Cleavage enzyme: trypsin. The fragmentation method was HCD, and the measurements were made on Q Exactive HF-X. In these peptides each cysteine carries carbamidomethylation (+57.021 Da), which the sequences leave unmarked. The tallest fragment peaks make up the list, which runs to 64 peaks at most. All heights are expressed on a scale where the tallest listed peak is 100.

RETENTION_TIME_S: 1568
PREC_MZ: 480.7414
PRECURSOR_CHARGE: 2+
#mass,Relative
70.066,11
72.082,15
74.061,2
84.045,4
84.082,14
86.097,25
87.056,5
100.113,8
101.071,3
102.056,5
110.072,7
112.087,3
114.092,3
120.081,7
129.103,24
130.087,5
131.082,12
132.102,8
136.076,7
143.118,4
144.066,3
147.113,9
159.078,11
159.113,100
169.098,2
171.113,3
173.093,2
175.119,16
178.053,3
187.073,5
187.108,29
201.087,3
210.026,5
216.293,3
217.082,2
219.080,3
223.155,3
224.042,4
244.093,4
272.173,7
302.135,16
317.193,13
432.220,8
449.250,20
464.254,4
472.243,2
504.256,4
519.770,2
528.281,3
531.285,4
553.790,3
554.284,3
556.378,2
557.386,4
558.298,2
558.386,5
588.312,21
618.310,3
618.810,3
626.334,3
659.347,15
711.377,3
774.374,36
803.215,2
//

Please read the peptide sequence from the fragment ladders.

For the precursor at m/z 480.7414 in charge state 2+, the neutral mass is 959.468 Da.

The y ladder begins at 19.018 (water plus a proton) and is read from the C-terminus:
y1 175.119: +156.101 = R
y3 317.193: +142.074 = a gap consistent with A + A
y4 432.220: +115.027 = D
y5 531.285: +99.065 = V
y6 588.312: +57.027 = G
y7 659.347: +71.035 = A
y8 774.374: +115.027 = D
MH+ minus the last y ion: 186.10 = a gap, perhaps S + V

Stepping through the b ions from the N-terminus, beginning from a proton (1.007):
b2 187.108: +186.101 = a gap, perhaps S + V
b3 302.135: +115.027 = D

So far the sequence reads {186.101}DAGVD{142.074}R, with masses in place of the unread parts.

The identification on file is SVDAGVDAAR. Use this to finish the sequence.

186.101 Da is SV, whose residues add up to 186.100.
142.074 Da is AA, whose residues add up to 142.074.
Peptide mass: 959.467 Da (calculated).

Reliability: very high
Identified fragments: 159.113 a2+ | 774.374 y8+ | 187.108 b2+ | 588.312 y6+ | 302.135 b3+ | 175.119 y1+ | 659.347 y7+ | 72.082 imm(V) | 317.193 y3+ | 159.078 internal DA-CO | 432.220 y4+ | 187.073 internal DA | 244.093 internal DAG | 531.285 y5+ | 112.087 imm(R-NH3) | 169.098 b2-H2O+